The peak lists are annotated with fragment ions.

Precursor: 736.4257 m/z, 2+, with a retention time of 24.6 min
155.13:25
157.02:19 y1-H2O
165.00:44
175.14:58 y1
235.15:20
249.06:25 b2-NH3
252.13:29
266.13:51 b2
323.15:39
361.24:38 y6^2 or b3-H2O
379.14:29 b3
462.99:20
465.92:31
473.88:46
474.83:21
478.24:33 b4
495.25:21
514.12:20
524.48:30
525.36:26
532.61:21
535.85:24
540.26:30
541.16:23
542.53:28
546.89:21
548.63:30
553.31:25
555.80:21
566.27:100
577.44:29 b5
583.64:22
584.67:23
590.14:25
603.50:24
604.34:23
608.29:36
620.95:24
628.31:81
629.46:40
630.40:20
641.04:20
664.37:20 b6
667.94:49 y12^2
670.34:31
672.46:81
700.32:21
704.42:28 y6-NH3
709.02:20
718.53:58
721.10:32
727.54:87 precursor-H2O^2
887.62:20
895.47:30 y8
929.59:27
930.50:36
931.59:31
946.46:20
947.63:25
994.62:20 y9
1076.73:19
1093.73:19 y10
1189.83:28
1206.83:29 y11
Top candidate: HQLVVSSPPRPVR, probability 99%
PTMs: none
Mass error: -3.5 ppm
Order not fixed by the main ion series: S7-V12

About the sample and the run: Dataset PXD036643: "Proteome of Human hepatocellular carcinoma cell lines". Sample origin: Homo sapiens. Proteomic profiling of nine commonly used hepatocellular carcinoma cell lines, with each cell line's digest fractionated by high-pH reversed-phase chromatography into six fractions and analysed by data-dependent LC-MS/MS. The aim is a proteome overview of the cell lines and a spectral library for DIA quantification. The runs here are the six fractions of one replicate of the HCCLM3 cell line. Cells lysed in T-PER with sonication, FASP trypsin digestion, high-pH reversed-phase tip fractionation into six fractions; nanoLC C18 80-min gradient on Orbitrap Fusion Lumos, DDA with HCD and ion-trap MS2. Sample conditions: run type: fraction series; strain: HCCLM3; material: cultured cells; health: hepatocellular carcinoma; medium: DMEM with 10% fetal bovine serum; extract: whole-cell lysate tryptic peptides, high-pH reversed-phase fractionated; fraction: 6. The proteins were cleaved with trypsin. The fragmentation method was HCD. Low-resolution MS/MS; allow 0.5 m/z on fragment masses.